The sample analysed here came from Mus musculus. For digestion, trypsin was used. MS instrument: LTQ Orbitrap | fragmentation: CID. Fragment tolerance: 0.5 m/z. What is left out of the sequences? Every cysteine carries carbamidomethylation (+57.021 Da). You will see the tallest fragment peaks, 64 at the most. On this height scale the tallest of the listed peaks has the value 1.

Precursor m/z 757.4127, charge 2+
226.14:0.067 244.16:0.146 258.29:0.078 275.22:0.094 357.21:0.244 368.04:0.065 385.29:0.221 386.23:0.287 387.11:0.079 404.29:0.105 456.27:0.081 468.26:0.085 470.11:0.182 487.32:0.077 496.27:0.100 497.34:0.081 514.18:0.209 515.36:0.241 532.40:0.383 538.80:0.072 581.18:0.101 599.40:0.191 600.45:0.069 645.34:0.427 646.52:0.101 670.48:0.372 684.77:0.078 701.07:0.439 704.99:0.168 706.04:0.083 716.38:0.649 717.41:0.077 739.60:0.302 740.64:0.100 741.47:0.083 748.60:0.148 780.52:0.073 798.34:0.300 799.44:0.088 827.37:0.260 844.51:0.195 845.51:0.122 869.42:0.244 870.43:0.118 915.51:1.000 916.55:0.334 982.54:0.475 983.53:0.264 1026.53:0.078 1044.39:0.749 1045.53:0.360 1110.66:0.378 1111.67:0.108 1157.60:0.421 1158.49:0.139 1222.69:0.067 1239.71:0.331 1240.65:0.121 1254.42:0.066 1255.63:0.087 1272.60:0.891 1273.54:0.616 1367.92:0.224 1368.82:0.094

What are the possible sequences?
1) IKDIEAQALQEQK [confident]

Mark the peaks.
  275.22 y2
  357.21 b3
  386.23 y3-H2O
  404.29 y3
  532.40 y4
  581.18 b5-H2O
  599.40 b5
  600.45 b5 isotope
  645.34 y5
  646.52 y5 isotope
  670.48 b6
  701.07 y12^2+
  716.38 y6
  717.41 y6 isotope
  748.60 precursor-H2O^2+
  780.52 b7-H2O
  798.34 b7
  799.44 b7 isotope
  827.37 y7-NH3
  844.51 y7
  845.51 y7 isotope
  869.42 b8
  870.43 b8 isotope
  915.51 y8
  916.55 y8 isotope
  982.54 b9
  983.53 b9 isotope
  1026.53 y9-H2O
  1044.39 y9
  1045.53 y9 isotope
  1110.66 b10
  1111.67 b10 isotope
  1157.60 y10
  1158.49 y10 isotope
  1222.69 b11-NH3
  1239.71 b11
  1240.65 b11 isotope
  1255.63 y11-NH3
  1272.60 y11
  1273.54 y11 isotope

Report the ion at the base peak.
The ion y8 gives the peak at m/z 915.51; it corresponds to the last 8 residues (AQALQEQK), charge 1+.

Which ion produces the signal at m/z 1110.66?
Peak m/z 1110.66 -> b10: the first 10 residues (IKDIEAQALQ), charge 1+.